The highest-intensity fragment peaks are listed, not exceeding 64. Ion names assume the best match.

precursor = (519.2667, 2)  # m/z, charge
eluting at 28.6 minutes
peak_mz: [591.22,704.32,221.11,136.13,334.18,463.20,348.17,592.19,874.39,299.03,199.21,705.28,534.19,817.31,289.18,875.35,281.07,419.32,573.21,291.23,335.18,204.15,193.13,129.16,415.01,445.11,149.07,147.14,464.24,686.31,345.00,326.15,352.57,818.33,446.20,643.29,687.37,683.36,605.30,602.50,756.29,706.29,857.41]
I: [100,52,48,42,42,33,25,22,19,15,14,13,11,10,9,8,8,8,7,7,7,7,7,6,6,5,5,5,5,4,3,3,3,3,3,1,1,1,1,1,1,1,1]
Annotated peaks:
- y1-H2O+, 129.16
- y1+, 147.14
- a2+, 193.13
- y2+, 204.15
- b2+, 221.11
- y3+, 291.23
- b3+, 334.18
- y4+, 348.17
- y8++, 352.57
- a4+, 419.32
- y5-H2O+, 445.11
- y5+, 463.20
- y5+ M+1, 464.24
- y6+, 534.19
- y7-H2O+, 573.21
- y7+, 591.22
- y7+ M+1, 592.19
- y8-H2O+, 686.31
- y8+, 704.32
- y8+ M+1, 705.28
- y9+ or b9-NH3+, 817.31
- y10-NH3+, 857.41
- y10+ or b10-NH3+, 874.39
Possible sequences:
1. YGLIGAN(deam)GSGK | high
Formula: C45H72N12O16
Monoisotopic mass: 1036.5189 Da
Precursor error: -0.1 ppm
Share of listed intensity explained: 76%
Cleavages seen: 9 of 10
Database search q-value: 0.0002
Precursor neutral mass: 1036.519 Da
Order not shown by the fragments: Y1-G2

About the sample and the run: Protease used: trypsin. Precursors were fragmented using HCD; instrument: Orbitrap Fusion. Fragment masses are of low resolution, good to about 0.5 m/z.